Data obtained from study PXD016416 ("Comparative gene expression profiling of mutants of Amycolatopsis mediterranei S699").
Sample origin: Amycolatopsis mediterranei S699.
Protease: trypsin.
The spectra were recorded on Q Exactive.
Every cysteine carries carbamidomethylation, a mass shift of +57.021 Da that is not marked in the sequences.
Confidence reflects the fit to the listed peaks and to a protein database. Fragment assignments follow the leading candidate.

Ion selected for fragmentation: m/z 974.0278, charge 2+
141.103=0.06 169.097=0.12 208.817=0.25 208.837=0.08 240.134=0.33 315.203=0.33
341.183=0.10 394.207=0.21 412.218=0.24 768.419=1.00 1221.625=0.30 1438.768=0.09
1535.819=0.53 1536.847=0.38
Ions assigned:
768.419  y15^2+
1535.819  y15
240.134  int(PAA)
315.203  y3
412.218  b5
394.207  b5-H2O
169.097  int(PA)
341.183  b4
1438.768  y14
141.103  int(PA-CO)
Best hit: ATPAAPPLLTAGDVELDPAK [0.60]